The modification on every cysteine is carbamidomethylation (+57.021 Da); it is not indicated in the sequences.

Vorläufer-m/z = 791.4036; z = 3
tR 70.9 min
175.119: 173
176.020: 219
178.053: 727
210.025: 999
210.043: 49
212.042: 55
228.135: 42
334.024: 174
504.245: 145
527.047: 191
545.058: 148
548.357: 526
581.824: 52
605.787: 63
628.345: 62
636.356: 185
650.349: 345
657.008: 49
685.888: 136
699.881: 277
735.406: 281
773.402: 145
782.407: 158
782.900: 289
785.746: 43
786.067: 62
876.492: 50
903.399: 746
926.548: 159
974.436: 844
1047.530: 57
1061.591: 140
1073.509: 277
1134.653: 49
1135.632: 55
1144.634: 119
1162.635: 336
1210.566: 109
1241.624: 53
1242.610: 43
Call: ALPRPQAAAGQTHVAPQNEMER, probability 90%
Chemical formula: C99H162N34O32S
Precursor mass error: +3.1 ppm
Share of listed intensity explained: 44%
Protein: Probable non-ribosomal peptide synthetase (PA2402, Q9I179)
Residues: 3524-3545
Fragment ions: y1 = 175.12 | b12++ = 581.82 | y10++ = 605.79 | b13++ = 650.35 | b14++ = 699.88 | b15++ = 735.41 | y7 = 903.40 | y8 = 974.44 | b11 = 1061.59 | y9 = 1073.51 | b12-H2O = 1144.63 | b12 = 1162.64 | y10 = 1210.57

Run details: Source organism: Pseudomonas aeruginosa PAO1. Peptides were produced with trypsin as the protease. MS instrument: Q Exactive.